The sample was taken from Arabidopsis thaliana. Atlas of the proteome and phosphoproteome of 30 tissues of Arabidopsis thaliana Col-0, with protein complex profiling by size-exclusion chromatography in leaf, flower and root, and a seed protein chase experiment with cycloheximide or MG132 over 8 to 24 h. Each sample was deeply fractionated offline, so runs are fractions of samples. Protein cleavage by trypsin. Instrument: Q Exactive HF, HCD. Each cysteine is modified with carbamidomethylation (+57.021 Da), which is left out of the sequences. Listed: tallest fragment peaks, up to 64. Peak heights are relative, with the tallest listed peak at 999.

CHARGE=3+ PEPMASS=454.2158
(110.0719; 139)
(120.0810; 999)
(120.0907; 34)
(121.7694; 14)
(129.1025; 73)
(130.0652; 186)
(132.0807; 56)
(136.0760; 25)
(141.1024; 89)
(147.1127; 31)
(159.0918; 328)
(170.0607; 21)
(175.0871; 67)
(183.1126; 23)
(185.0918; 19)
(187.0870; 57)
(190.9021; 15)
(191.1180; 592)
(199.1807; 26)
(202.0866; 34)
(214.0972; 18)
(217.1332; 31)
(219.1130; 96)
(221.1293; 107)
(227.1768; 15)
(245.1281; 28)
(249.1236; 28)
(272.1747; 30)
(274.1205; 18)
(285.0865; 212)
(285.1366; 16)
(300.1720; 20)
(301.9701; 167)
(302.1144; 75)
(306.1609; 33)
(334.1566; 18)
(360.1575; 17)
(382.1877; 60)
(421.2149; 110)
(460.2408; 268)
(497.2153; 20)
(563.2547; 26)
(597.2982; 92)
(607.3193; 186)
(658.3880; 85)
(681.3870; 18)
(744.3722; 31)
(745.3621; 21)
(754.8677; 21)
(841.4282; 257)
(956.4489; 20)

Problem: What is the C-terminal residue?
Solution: Residue: lysine (K).

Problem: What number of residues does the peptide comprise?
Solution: It contains 11 residues.

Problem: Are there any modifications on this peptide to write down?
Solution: No reportable modification.

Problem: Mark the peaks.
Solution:
147.1127: y(1) +K
460.2408: y(4) +PSE
597.2982: y(5) +H
744.3722: y(6) +F
841.4282: y(7) +P
421.2149: y(7)²⁺
956.4489: y(8) +D
219.1130: b(2) +AF
129.1025: y(1)-H2O
563.2547: y(9)-NH3²⁺
191.1180: a(2)
185.0918: internal PS
217.1332: internal PF-CO
245.1281: internal PF
274.1205: internal WD-CO
285.1366: internal FH
302.1144: internal WD
306.1609: internal FW-CO
334.1566: internal FW
360.1575: internal DPF
382.1877: internal PFH
497.2153: internal DPFH
110.0719: immonium H
120.0810: immonium F
159.0918: immonium W

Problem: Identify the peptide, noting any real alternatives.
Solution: AFWDPFHPSEK 99%